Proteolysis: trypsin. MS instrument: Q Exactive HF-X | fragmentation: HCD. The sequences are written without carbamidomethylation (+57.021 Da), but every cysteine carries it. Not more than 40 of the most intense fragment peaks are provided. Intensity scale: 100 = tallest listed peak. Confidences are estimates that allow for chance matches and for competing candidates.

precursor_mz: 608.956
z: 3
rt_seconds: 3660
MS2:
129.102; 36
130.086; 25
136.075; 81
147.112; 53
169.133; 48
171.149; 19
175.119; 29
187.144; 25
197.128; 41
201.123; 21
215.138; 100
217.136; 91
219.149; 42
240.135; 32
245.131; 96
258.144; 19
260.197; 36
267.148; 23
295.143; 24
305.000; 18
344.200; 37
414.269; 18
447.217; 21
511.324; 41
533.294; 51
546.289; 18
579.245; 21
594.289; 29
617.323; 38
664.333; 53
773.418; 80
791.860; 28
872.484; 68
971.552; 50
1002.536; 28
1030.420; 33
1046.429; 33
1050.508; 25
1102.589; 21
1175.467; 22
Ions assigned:
| m/z | ion |
|---|---|
| 147.112 | y1 +K |
| 260.197 | y2 +L |
| 533.294 | y5 +SGE |
| 267.148 | y5^2 |
| 664.333 | y6 +M |
| 1050.508 | y10 |
| 594.289 | y11^2 +H |
| 791.860 | y14^2 +TYM |
| 129.102 | y1-H2O |
| 130.086 | y1-NH3 |
| 258.144 | y5-H2O^2 |
| 1030.420 | b9-H2O |
| 215.138 | a2 |
| 136.075 | immonium Y |
First choice: ELTYMHSEGIMSGELK, probable, 90%
Modifications: none; Molecular formula: C78H125N19O27S2; Precursor neutral mass: 1823.846 Da; Stretches of unproven order: E1-L2, T3-M5, S7-I10, S12-E14